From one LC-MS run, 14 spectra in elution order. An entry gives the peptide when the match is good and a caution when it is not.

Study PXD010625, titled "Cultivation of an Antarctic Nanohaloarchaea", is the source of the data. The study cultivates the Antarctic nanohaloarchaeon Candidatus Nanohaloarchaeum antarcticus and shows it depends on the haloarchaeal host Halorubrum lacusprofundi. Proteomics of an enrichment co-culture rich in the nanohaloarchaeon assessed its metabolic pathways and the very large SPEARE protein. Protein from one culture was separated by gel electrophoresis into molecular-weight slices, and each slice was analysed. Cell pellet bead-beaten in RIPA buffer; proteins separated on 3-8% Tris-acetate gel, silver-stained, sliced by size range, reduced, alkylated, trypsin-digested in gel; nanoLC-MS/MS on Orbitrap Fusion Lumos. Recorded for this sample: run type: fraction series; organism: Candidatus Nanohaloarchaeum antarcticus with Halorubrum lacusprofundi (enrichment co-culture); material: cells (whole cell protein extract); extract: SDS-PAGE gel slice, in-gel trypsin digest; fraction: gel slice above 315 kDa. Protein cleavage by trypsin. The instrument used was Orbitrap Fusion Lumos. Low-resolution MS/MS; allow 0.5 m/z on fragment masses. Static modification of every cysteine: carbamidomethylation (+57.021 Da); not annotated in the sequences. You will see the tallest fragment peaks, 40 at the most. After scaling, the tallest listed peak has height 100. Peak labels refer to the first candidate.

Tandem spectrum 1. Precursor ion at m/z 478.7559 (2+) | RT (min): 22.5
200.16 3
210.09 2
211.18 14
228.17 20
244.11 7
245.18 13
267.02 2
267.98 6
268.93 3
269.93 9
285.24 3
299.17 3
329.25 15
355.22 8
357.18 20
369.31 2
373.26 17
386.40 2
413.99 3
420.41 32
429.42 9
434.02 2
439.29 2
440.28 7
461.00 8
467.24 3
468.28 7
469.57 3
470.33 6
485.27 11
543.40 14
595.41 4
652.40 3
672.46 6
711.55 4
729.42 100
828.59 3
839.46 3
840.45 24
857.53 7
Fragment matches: a2 at 200.16, b2-H2O at 210.09, b2-NH3 at 211.18, b2 at 228.17, y2 at 245.18, b3 at 285.24, y3-H2O at 355.22, y3 at 373.26, y8-H2O 2+ at 420.41, y8 2+ at 429.42, y4-H2O at 468.28, y5 at 543.40, y6 at 672.46, y7 at 729.42, y8-H2O at 839.46, y8-NH3 at 840.45, y8 at 857.53
Peptide call: VQGEGLKPE
Match probability: 0.99
Alternative assignments: none

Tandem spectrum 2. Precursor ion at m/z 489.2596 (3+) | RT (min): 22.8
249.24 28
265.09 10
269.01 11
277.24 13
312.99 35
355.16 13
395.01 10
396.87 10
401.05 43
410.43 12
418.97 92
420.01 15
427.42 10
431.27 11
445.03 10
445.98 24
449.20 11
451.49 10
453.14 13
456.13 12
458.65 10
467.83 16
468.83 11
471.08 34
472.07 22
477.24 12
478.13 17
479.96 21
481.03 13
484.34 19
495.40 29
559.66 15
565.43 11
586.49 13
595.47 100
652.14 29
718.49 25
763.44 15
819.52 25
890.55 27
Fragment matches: a2 at 249.24, b2 at 277.24, y7 2+ at 410.43, y3 at 431.27, y8 2+ at 445.98, b4 at 477.24, y9 2+ at 495.40, y11 2+ at 595.47, y12 2+ at 652.14, y6 at 718.49, y7 at 819.52, y8 at 890.55
Peptide call: YLAEVATGDDKKR
Match probability: 0.98
Alternative assignments: none

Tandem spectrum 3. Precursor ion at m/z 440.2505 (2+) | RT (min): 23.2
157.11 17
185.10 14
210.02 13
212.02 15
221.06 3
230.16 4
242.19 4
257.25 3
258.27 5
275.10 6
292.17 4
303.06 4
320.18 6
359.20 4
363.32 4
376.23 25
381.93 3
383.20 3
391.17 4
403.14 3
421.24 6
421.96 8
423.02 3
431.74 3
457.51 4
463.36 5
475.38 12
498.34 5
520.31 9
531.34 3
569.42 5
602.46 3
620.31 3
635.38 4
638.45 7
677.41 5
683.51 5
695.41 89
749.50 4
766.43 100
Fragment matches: a2 at 157.11, b2 at 185.10, b3 at 242.19, y2-H2O at 257.25, y2 at 275.10, y3-NH3 at 359.20, y3 at 376.23, y4 at 475.38, y5-H2O at 620.31, y5 at 638.45, y6-H2O at 677.41, y6 at 695.41, y7 at 766.43
Peptide call: IAGYVTQK
Match probability: 0.98
Alternative assignments: none

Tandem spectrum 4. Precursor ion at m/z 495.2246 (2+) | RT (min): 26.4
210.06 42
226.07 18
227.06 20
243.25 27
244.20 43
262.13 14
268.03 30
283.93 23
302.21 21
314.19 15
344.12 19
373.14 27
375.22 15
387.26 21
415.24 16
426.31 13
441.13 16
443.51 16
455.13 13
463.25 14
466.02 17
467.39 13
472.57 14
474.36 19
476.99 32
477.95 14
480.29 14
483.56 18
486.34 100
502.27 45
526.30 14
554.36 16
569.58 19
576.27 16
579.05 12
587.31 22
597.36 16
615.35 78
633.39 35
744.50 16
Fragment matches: y2 at 262.13, b3 at 344.12, y3 at 375.22, b4 at 415.24, b6-H2O at 597.36, b6 at 615.35
Peptide call: IDDAAELEN
Match probability: 0.60
Alternative assignments: anything else 0.40

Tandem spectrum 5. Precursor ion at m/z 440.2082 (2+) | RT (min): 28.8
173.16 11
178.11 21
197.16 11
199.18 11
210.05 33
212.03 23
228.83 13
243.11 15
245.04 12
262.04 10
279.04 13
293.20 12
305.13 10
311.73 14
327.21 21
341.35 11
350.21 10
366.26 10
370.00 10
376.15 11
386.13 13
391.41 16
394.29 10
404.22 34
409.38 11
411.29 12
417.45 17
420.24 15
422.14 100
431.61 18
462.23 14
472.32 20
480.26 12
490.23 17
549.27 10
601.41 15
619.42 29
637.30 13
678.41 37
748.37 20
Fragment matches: none made
Peptide call: unassigned

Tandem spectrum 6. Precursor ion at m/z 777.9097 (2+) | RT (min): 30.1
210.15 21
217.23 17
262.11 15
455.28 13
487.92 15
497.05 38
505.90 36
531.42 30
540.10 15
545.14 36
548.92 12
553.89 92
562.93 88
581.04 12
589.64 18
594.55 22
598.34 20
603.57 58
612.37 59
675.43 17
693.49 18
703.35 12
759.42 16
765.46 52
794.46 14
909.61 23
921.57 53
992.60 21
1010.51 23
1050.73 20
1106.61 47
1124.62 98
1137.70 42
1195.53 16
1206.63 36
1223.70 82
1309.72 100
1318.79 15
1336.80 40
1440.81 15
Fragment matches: none made
Peptide call: unidentified

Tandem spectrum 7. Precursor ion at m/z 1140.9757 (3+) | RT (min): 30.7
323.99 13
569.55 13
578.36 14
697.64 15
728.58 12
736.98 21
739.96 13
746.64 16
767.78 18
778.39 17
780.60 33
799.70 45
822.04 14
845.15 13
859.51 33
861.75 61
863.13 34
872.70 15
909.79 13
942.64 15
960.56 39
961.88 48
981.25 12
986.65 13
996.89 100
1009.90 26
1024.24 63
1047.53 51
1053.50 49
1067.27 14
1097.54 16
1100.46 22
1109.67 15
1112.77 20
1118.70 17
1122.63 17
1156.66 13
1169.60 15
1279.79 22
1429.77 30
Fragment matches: none made
Peptide call: no peptide assigned

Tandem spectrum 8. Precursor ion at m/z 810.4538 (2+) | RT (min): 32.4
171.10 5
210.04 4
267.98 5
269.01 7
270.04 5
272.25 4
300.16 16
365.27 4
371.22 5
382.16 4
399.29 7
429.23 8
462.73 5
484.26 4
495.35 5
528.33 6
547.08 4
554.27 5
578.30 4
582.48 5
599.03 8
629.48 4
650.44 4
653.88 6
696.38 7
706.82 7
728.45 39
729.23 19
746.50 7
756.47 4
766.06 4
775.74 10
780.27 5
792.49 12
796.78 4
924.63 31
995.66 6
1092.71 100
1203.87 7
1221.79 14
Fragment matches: b2 at 171.10, a3 at 272.25, b3 at 300.16, a4 at 371.22, b4 at 399.29, b5 at 528.33, y11 2+ at 547.08, b7 at 696.38, y7 at 728.45, y9 at 924.63, y10 at 995.66, y11 at 1092.71, y12-H2O at 1203.87, y12 at 1221.79
Peptide call: AVEVEPAPVPANVLSK
Match probability: 0.90
Alternative assignments: none

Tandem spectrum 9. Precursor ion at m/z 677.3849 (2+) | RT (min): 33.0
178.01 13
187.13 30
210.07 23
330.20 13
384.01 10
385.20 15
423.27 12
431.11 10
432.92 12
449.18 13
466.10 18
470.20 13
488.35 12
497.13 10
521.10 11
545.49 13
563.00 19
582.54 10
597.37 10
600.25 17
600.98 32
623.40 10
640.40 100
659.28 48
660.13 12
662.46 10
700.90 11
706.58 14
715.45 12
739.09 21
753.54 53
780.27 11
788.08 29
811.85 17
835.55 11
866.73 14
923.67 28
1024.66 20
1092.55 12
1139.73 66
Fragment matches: a2 at 187.13, b3 at 330.20, b5 at 488.35, y6-NH3 at 623.40, y6 at 640.40, y7 at 753.54, y8 at 866.73, y9 at 923.67, y10 at 1024.66, y11 at 1139.73
Peptide call: TIDTGILPPEVAK
Match probability: 0.95
Alternative assignments: none

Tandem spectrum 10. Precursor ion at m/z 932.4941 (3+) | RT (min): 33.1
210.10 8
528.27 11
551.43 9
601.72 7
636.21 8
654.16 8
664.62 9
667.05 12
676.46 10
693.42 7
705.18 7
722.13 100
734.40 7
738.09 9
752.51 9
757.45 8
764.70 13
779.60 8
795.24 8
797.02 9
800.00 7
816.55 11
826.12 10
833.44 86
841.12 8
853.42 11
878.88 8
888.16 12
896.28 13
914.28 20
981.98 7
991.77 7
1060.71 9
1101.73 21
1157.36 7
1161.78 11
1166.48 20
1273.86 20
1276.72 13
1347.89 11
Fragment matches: b5 at 528.27, y5 at 551.43, y16-H2O 2+ at 800.00, y8-NH3 at 816.55, y8 at 833.44, b8 at 853.42, y10 at 1060.71, y11 or b11-H2O at 1161.78, b25-H2O 2+ at 1273.86, y12 at 1276.72, y13 at 1347.89
Peptide call: LSQQADLPKPTVAVADTQVPNAFATGR
Match probability: 0.90
Alternative assignments: none

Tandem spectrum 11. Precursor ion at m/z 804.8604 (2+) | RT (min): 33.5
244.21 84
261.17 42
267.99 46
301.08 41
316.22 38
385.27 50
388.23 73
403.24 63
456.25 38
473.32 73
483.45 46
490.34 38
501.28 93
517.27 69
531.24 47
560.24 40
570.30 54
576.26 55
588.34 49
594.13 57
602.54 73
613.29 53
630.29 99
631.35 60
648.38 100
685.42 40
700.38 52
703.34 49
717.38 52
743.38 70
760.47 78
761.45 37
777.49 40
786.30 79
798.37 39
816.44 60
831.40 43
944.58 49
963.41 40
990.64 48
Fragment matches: none made
Peptide call: unidentified

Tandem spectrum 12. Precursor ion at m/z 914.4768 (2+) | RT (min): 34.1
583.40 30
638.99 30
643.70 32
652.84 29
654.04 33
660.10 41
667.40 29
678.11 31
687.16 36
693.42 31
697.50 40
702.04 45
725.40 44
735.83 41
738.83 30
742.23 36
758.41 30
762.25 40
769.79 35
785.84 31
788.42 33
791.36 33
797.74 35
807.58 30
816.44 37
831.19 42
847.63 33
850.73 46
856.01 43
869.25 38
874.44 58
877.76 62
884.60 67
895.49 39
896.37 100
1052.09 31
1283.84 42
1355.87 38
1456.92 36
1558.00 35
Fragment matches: y9 at 884.60, y14 at 1355.87, y15 at 1456.92, y16 at 1558.00
Peptide call: NGVTTADGDLPVNLSGGLK
Match probability: 0.55
Alternative assignments: anything else 0.45

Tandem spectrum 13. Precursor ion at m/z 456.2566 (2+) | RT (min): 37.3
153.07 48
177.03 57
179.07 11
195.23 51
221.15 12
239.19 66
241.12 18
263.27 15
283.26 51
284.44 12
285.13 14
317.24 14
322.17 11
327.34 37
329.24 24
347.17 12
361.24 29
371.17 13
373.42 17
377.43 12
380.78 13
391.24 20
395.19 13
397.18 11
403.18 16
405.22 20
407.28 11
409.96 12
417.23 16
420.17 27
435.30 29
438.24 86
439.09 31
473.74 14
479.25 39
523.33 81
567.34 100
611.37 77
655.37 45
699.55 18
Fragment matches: none made
Peptide call: unknown

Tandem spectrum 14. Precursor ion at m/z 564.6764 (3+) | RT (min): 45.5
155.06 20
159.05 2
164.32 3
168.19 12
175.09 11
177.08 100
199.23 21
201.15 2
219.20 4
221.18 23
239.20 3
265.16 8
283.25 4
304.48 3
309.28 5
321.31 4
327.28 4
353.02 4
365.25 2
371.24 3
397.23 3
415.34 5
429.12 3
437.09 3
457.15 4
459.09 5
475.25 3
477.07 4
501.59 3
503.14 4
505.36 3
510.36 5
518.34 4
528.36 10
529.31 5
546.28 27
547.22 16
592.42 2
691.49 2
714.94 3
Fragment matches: none made
Peptide call: not identified